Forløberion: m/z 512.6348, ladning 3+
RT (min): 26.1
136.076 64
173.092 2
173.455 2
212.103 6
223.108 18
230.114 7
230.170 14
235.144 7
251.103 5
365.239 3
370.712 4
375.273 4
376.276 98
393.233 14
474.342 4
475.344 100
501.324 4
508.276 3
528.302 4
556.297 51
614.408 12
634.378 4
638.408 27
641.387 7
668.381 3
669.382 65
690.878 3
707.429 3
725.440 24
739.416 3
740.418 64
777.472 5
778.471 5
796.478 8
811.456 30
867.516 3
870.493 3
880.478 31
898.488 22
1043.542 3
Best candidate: (+229.16)-YYIAASYVK(+229.16) - 0.99
Calculated mass: 1534.8801 Da
Error: +1.6 ppm
Explained intensity: 92%
Cleavages seen: 8 of 8
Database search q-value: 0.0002
Source protein: Gamma-glutamyl hydrolase (GGH, Q92820)
Position in protein: 54-62
Protein's organism: Homo sapiens
Measured neutral mass: 1534.883 Da
Residues the ladder does not order: none
Peak annotations: y1 +K(+229.16) 376.276 | y2 +V 475.344 | y3 +Y 638.408 | y4 +S 725.440 | y5 +A 796.478 | y6 +A 867.516 | b1 +(+229.16)-Y 393.233 | b2 +Y 556.297 | b3 +I 669.382 | b4 +A 740.418 | b5 +A 811.456 | b6 +S 898.488 | y4-H2O 707.429 | y5-H2O 778.471 | b6-H2O 880.478 | b7-H2O 1043.542 | a1 365.239 | a2 528.302 | a3 641.387 | a6 870.493 | internal AAS-H2O 212.103 | internal SY-CO 223.108 | internal AAS 230.114 | internal SY 251.103 | immonium Y 136.076 | cleaved tag 230.170

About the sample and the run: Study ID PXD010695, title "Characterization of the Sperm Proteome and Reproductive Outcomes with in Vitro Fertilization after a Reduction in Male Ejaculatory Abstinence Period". The analysed material came from Homo sapiens. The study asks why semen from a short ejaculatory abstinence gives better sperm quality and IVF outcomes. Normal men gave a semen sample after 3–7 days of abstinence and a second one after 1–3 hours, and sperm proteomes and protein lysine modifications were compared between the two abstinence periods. Experimental condition: material: sperm from semen; clinical group: normal. Digested with trypsin. Setup: Orbitrap Fusion, HCD.